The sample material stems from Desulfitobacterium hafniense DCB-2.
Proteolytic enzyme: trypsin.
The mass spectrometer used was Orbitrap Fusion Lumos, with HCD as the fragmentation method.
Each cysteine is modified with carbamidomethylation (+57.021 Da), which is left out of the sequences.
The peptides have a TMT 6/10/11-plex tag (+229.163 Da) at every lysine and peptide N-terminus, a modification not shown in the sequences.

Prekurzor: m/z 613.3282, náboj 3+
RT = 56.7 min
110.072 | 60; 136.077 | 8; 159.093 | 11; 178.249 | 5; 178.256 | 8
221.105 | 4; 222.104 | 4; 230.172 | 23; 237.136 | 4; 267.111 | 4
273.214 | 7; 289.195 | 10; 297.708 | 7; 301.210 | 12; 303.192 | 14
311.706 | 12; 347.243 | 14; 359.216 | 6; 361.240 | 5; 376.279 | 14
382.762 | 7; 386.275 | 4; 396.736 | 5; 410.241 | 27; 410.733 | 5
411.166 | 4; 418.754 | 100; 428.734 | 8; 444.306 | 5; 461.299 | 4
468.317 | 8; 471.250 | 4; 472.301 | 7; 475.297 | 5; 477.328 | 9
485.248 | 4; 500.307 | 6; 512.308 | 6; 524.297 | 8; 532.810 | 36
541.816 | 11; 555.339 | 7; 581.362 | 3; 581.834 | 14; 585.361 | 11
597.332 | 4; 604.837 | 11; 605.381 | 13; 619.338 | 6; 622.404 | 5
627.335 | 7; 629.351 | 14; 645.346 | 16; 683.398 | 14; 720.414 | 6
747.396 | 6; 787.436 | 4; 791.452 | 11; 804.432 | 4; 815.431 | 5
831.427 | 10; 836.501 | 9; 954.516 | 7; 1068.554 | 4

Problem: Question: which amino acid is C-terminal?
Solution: Lysine, i.e. K.

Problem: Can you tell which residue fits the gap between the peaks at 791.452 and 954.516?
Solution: The step is 163.064; tyrosine (Y) has residue mass 163.063 and matches it.

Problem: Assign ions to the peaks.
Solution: y1 +K at 376.279 | y2 +T at 477.328 | y3 +Q at 605.381 | y4 +D at 720.414 | y5 +A at 791.452 | y6 +Y at 954.516 | b1 +E at 359.216 | b2 +I at 472.301 | b3 +M[Oxidation] at 619.338 | b4 +Q at 747.396 | b3-CH4SO at 555.339 | b4-CH4SO at 683.398 | a2 at 444.306 | immonium H at 110.072 | immonium Y at 136.077 | cleaved tag at 230.172

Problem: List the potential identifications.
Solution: EIM[Oxidation]QHYADQTK, probability 99%

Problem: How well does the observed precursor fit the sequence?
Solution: With a calculated m/z of 613.3221, the error comes to +9.9 ppm.

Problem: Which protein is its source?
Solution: histidine kinase (Dhaf_3980, B8FSX7), residues 343 to 353.

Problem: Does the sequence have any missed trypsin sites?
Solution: Missed cleavages: none.